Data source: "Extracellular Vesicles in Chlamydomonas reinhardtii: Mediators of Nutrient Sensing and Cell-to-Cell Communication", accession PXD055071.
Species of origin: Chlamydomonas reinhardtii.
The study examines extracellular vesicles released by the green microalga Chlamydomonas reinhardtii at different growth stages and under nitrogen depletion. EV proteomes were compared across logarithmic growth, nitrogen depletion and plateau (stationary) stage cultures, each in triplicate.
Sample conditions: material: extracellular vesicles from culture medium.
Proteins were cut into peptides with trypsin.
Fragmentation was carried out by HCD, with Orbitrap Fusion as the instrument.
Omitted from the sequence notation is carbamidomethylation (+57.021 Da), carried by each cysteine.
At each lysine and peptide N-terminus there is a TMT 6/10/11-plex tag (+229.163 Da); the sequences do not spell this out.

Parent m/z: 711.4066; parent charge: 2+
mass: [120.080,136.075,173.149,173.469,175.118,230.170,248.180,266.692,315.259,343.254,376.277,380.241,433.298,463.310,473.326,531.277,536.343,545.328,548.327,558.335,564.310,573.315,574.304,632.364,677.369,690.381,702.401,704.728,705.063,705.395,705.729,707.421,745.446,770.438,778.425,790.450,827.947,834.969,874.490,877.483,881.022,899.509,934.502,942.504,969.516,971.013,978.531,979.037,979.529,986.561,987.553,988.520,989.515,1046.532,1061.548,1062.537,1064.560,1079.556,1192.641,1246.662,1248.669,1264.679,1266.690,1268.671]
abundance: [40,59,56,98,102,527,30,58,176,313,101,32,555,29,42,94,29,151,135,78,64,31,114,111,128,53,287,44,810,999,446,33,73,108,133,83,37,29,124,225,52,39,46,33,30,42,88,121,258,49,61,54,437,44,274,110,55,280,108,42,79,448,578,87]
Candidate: LW[+15.9949]SLEDGK
Probability correct: 90%
Next best: -
Monoisotopic mass: 1420.7968 Da
Explained intensity: 42%
Bond coverage: 7 of 7
Source protein: Ion transport domain-containing protein (CHLRE_10g434600v5, A0A2K3DA34)
Position in protein: 341-348
Peaks accounted for: 230.17 -> whole tag | 315.26 -> a1 | 343.25 -> b1 | 376.28 -> y1 | 433.30 -> y2 | 531.28 -> y7-H2O(2+) | 545.33 -> b2 | 548.33 -> y3 | 632.36 -> b3 | 677.37 -> y4 | 702.40 -> precursor-H2O(2+) | 745.45 -> b4 | 790.45 -> y5 | 874.49 -> b5 | 877.48 -> y6 | 989.52 -> b6 | 1046.53 -> b7 | 1061.55 -> y7-H2O | 1062.54 -> y7-NH3 | 1079.56 -> y7